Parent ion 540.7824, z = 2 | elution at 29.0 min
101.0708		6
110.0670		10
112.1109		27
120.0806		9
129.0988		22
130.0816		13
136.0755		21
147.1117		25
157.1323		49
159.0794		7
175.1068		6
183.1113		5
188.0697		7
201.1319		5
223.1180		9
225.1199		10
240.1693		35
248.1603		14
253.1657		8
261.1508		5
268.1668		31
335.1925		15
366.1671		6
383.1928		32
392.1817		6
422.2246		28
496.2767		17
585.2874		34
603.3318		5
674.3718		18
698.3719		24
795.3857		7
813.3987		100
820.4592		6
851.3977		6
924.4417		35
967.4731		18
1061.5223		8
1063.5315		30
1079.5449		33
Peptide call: (+26.02)-LQDLYSSTK
How sure: medium
Measured neutral mass: 1079.550 Da
Peak labels:
147.1117: y1
248.1603: y2
335.1925: y3
422.2246: y4
585.2874: y5
698.3719: y6
813.3987: y7
268.1668: b2
383.1928: b3
496.2767: b4
795.3857: y7-H2O
366.1671: b3-NH3
112.1109: a1
240.1693: a2
392.1817: int(DLY)
101.0708: imm(Q)
136.0755: imm(Y)

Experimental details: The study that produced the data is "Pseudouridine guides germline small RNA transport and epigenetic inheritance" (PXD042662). The sample was prepared from Arabidopsis thaliana. Recorded for this sample: extract: anti-GFP immunoprecipitation. Digestion enzyme: trypsin. The mass spectrometer was Orbitrap Exploris 480.